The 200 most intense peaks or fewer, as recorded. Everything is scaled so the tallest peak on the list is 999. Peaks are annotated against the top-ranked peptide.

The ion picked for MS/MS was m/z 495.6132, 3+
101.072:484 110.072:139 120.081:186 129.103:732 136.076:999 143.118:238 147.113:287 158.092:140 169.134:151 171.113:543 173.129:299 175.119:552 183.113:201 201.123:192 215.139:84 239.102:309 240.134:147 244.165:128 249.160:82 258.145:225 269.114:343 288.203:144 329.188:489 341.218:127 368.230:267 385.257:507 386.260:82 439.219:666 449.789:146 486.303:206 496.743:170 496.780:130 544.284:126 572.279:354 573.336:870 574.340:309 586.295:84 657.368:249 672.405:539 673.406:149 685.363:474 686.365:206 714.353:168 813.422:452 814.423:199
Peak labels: 101.072 immonium Q, 158.092 y1-NH3, 175.119 y1, 288.203 y2, 341.218 LQV internal, 368.230 y3-NH3, 385.257 y3, 386.260 y3 M+1, 486.303 y4, 544.284 a5, 572.279 b5, 573.336 y5, 574.340 y5 M+1, 657.368 a6, 672.405 y6, 673.406 y6 M+1, 685.363 b6, 686.365 b6 M+1, 813.422 b7, 814.423 b7 M+1
Possible sequences:
* VNRDSLQVSTPLR	99%
Elemental formula: C62H109N21O21 | Matched intensity: 47% | Cleavages seen: 8 of 12 | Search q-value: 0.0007 | From protein: Vitamin K-dependent protein S (PROS1, A0A3Q2HAN3) | Protein positions: 815-827 | Taxon: Equus caballus | Order taken from the database: V1-S5

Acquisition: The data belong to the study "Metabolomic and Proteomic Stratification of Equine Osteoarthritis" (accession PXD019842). The sample analysed here came from Equus caballus. Sample conditions: material: synovial fluid; extract: ProteoMiner depleted. Peptides were produced with trypsin as the protease. The instrument was Q Exactive.